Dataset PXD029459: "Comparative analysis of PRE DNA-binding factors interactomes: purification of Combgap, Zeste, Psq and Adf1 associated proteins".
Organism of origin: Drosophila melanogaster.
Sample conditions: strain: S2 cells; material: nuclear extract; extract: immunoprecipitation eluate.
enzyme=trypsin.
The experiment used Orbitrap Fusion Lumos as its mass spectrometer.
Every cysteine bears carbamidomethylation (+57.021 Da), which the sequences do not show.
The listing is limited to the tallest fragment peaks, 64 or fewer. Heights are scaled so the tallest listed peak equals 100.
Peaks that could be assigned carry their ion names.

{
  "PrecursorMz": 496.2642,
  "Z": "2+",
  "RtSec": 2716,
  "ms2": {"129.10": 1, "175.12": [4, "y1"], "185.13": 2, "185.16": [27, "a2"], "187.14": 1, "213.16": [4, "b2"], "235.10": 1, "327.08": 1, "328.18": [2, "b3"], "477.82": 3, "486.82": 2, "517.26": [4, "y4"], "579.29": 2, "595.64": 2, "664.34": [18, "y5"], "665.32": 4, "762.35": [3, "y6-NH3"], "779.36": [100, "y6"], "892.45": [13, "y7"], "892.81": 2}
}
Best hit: VIDFNLDR - almost certain
Molecular formula: C44H70N12O14
Monoisotopic mass: 990.5134 Da
Precursor error: +0.4 ppm
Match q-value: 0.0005
Protein: Protein disulfide-isomerase (Pdi, P54399)
Residues: 453-460
Observed mass: 990.514 Da